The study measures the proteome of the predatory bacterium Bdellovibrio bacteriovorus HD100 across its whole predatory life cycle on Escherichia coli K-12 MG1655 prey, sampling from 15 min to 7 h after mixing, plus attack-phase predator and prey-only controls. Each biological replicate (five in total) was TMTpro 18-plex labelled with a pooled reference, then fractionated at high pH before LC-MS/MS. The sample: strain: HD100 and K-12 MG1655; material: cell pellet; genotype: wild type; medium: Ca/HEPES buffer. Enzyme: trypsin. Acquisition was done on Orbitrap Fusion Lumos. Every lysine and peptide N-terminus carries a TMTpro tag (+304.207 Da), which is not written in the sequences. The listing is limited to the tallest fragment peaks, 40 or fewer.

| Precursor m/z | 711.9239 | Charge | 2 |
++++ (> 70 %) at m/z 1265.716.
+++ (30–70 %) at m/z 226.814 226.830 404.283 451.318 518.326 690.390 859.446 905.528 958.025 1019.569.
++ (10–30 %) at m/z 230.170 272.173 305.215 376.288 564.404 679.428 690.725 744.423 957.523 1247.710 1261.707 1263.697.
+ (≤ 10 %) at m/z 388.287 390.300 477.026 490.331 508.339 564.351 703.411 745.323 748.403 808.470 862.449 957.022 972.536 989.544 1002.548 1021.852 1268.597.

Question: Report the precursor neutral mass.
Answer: By the relation M = (m/z − 1.00728) × 2, M is 1421.833 Da.

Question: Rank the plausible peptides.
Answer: VNPEDLK (prob. 99%)

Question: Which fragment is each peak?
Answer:
451.318 → y1
564.404 → y2
679.428 → y3
808.470 → y4
905.528 → y5
1019.569 → y6
404.283 → b1
518.326 → b2
744.423 → b4
859.446 → b5
972.536 → b6
1002.548 → y6-NH3
376.288 → a1
490.331 → a2
703.411 → parent-NH3 2+
305.215 → cleaved tag

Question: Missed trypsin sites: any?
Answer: There are none.

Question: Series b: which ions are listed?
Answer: b1, b2, b4, b5 and b6.